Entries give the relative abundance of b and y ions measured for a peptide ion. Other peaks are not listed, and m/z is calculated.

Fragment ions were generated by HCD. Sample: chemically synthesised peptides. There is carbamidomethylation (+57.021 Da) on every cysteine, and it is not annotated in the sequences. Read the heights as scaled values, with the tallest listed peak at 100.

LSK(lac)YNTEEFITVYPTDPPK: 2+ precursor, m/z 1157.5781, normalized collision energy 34
147.113	5	y_1
201.123	3	b_2
244.166	19	y_2
341.218	100	y_3
401.239	9	b_3
456.245	3	y_4
564.303	4	b_4
654.346	34	y_6
817.409	19	y_7
916.477	5	y_8
1017.525	13	y_9
1130.609	5	y_10
1277.678	7	y_11
1406.720	4	y_12
1535.763	4	y_13

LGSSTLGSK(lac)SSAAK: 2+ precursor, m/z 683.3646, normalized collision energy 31
147.113	13	y_1
171.113	25	b_2
218.150	8	y_2
258.145	14	b_3
289.187	3	y_3
345.177	2	b_4
376.219	9	y_4
404.214	1	y_8^2
446.225	4	b_5
452.243	1	b_9^2
460.756	3	y_9^2
463.251	16	y_5
511.280	2	y_10^2
554.796	1	y_11^2
559.309	2	b_6
598.312	2	y_12^2
616.330	1	b_7
626.823	1	y_13^2
663.367	10	y_6
703.362	1	b_8
750.399	18	y_7
807.421	100	y_8
920.505	39	y_9
990.510	1	b_10
1021.552	23	y_10
1108.584	11	y_11
1195.616	4	y_12
1252.638	8	y_13

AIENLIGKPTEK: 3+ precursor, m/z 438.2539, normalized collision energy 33
147.113	41	y_1
185.128	18	b_2
276.155	16	y_2
386.732	8	y_7^2
443.274	5	y_8^2
474.256	100	y_4
564.817	10	y_10^2
602.351	8	y_5
621.359	5	y_11^2
659.372	78	y_6
772.456	55	y_7
885.540	17	y_8

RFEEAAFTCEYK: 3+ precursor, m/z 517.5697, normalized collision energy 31
147.113	100	y_1
281.635	6	b_4^2
304.177	14	b_2
310.176	38	y_2
317.153	7	b_5^2
433.219	50	b_3
562.262	85	b_4
599.249	21	y_4
624.266	2	y_10^2
633.299	85	b_5
700.297	62	y_5
704.336	70	b_6
847.365	29	y_6
851.405	2	b_7
918.403	6	y_7
989.440	1	y_8

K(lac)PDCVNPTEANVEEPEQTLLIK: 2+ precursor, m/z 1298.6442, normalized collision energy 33
147.113	97	y_1
260.197	100	y_2
373.281	83	y_3
413.203	30	b_3
649.788	3	b_11^2
883.398	5	b_7
1397.637	3	b_12

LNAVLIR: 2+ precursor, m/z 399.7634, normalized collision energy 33
175.119	100	y_1
228.134	6	b_2
288.203	40	y_2
299.171	2	b_3
398.240	1	b_4
401.287	88	y_3
500.355	11	y_4
685.436	12	y_6

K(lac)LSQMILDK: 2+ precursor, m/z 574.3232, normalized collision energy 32
147.113	19	y_1
262.140	22	y_2
314.207	19	b_2
374.207	1	y_6^2
375.224	25	y_3
387.215	1	b_6^2
401.239	9	b_3
443.757	1	b_7^2
488.308	9	y_4
529.298	4	b_4
619.348	11	y_5
660.339	5	b_5
747.407	7	y_6
773.423	2	b_6
834.439	100	y_7
886.507	1	b_7
947.523	20	y_8
1001.534	1	b_8

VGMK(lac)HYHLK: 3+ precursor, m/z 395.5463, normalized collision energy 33
147.113	97	y_1
157.097	15	b_2
260.197	88	y_2
280.663	4	y_4^2
349.193	27	y_5^2
397.256	100	y_3
449.251	52	y_6^2
514.771	19	y_7^2
543.282	68	y_8^2
560.319	77	y_4
697.378	82	y_5
897.494	57	y_6

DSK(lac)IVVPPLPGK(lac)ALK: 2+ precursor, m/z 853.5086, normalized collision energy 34
147.113	6	y_1
260.197	1	y_2
331.234	1	y_3
403.182	51	b_3
496.811	2	y_9^2
516.266	21	b_4
531.350	1	y_4
588.372	1	y_5
615.335	8	b_5
685.424	38	y_6
798.508	3	y_7
895.561	8	y_8
992.614	100	y_9
1091.682	11	y_10
1190.751	7	y_11
1303.835	2	y_12

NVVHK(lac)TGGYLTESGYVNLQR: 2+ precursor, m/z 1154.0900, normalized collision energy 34
175.119	100	y_1
214.119	26	b_2
303.178	34	y_2
416.262	45	y_3
450.246	26	b_4
650.362	26	b_5
1442.727	19	y_12
1556.770	32	y_14
1657.818	60	y_15
1857.934	17	y_16

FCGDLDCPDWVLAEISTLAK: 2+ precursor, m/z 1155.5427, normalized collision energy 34
147.113	25	y_1
218.150	55	y_2
308.106	100	b_2
331.234	26	y_3
365.128	20	b_3
432.282	34	y_4
480.155	87	b_4
519.314	91	y_5
593.239	24	b_5
632.398	45	y_6
708.266	40	b_6
761.440	46	y_7
832.477	75	y_8
868.296	15	b_7
945.562	89	y_9
1044.630	38	y_10
1230.709	29	y_11
1442.789	82	y_13
1602.820	19	y_14

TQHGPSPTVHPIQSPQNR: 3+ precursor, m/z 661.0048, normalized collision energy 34
175.119	5	y_1
230.114	9	b_2
289.162	1	y_2
365.186	2	y_6^2
367.172	18	b_3
424.194	7	b_4
470.254	19	y_8^2
514.273	12	y_4
521.757	2	b_10^2
538.783	8	y_9^2
588.318	1	y_10^2
601.305	19	y_5
608.279	1	b_6
687.368	14	y_12^2
729.364	31	y_6
730.884	3	y_13^2
734.371	3	b_14^2
779.410	18	y_14^2
806.379	1	b_8
807.921	34	y_15^2
842.448	14	y_7
876.450	16	y_16^2
905.448	12	b_9
939.501	100	y_8
1042.506	8	b_10
1076.560	20	y_9
1175.628	2	y_10
1276.676	2	y_11
1373.728	4	y_12
1460.760	1	y_13

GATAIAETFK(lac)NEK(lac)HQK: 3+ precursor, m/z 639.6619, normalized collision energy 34
129.066	31	b_2
147.113	38	y_1
230.114	67	b_3
275.171	27	y_2
301.151	49	b_4
412.230	57	y_3
414.235	7	b_5
528.278	18	y_7^2
601.812	33	y_8^2
612.346	43	y_4
652.336	46	y_9^2
716.857	29	y_10^2
741.389	27	y_5
752.376	100	y_11^2
753.378	38	b_13^2
808.918	45	y_12^2
844.436	20	y_13^2
855.432	97	y_6
1055.548	80	y_7
1202.616	47	y_8
1303.664	38	y_9
1432.707	15	y_10
1503.744	12	y_11
1505.748	8	b_13